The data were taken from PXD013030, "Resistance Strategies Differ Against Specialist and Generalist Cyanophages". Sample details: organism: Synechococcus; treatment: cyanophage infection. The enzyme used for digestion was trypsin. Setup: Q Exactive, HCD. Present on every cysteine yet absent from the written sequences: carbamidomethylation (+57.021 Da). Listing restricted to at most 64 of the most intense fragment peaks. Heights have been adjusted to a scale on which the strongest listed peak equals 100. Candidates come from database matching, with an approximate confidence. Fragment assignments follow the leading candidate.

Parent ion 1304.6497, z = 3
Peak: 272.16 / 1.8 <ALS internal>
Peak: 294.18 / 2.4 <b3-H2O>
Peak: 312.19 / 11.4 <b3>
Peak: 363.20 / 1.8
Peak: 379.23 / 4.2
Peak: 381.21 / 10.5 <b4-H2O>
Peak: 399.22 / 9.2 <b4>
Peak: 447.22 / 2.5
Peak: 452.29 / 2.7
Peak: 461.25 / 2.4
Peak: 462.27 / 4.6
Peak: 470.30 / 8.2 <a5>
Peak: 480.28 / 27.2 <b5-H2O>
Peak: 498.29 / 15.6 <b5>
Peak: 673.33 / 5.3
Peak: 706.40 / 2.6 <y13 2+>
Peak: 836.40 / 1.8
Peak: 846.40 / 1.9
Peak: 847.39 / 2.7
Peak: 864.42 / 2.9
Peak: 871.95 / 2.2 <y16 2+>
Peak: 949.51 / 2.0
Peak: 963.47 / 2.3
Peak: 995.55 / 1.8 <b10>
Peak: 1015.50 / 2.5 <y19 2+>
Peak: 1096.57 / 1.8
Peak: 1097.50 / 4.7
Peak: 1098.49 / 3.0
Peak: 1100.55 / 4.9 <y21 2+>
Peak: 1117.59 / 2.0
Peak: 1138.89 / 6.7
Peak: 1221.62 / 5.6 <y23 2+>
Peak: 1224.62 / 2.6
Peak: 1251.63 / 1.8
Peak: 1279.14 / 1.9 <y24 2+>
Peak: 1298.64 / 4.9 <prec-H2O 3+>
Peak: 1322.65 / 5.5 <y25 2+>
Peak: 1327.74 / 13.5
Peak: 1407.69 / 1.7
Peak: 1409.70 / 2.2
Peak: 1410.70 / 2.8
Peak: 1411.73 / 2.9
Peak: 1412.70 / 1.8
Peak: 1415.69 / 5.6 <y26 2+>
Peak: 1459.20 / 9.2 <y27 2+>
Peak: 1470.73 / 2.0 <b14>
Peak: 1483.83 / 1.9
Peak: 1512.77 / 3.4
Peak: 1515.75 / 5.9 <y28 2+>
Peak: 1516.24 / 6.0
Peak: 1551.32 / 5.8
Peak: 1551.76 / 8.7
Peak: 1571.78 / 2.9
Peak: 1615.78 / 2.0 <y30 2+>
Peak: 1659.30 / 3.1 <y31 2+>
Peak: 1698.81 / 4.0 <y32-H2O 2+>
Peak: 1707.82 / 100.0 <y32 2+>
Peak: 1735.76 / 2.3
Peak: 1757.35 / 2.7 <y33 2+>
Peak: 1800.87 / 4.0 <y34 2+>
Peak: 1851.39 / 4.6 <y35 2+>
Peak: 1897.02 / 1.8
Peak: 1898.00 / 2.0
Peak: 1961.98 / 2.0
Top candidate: PLTSVPSEALSWSDLEGLTADESDRTQGPTNAQAVLR
Est. probability: 90%
Elemental formula: C166H267N47O62
Intensity explained: 68%
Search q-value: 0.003
Precursor neutral mass: 3910.927 Da